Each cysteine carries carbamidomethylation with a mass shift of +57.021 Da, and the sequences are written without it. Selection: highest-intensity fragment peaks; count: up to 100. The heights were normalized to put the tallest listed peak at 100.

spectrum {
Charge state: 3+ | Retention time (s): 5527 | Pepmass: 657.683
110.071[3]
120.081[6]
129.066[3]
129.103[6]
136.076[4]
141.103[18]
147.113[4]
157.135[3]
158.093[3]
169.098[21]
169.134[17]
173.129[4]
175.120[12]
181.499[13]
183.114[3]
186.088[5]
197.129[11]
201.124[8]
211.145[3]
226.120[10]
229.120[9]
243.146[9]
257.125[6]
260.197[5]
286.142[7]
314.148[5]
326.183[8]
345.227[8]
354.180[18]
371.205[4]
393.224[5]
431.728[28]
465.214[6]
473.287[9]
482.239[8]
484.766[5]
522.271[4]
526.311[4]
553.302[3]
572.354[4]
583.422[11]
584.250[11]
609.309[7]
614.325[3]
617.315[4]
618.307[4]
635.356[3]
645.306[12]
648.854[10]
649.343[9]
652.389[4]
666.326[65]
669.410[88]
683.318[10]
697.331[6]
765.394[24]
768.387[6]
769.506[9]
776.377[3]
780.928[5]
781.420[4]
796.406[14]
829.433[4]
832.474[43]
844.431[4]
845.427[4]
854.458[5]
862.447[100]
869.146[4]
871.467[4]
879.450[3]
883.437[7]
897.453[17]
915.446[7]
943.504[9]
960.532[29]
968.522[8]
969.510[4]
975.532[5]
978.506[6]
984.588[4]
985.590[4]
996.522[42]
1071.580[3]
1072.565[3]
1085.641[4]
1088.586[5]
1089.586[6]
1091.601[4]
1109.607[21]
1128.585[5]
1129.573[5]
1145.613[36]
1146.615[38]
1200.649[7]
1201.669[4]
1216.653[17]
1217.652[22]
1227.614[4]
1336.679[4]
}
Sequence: LSLPSHFDVLPVGSEAFR
Conf.: 99%
Mods: none
Elemental formula: C91H139N23O26
Calculated monoisotopic mass: 1970.0262 Da
Cleavages seen: 12 of 17
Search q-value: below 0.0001
From protein: Metallo-beta-lactamase domain-containing protein (TGME49_231150, A0A125YRU0)
Protein's organism: Toxoplasma gondii
Annotation:
imm. H: 110.07
imm. F: 120.08
y1-NH3: 158.09
a2: 173.13
y1: 175.12
b2-H2O: 183.11
b2: 201.12
y3: 393.22
y8++: 431.73
y4: 522.27
int. PSHFD: 584.25
y5: 609.31
b6: 635.36
y6: 666.33
int. PSHFDV: 683.32
y7: 765.39
y15++: 829.43
y8-H2O: 844.43
y8-NH3: 845.43
y8: 862.45
b8-H2O: 879.45
b8: 897.45
a9: 968.52
y9: 975.53
b9-H2O: 978.51
b9: 996.52
b10-H2O: 1091.60
b10: 1109.61

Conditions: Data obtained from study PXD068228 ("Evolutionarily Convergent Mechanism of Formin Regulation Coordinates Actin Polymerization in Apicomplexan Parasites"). In terms of species, the sample is from Toxoplasma gondii ME49. Sample conditions: strain: ME49; extract: in-gel tryptic digest. Protein cleavage by trypsin. The peptides were measured on Orbitrap Eclipse.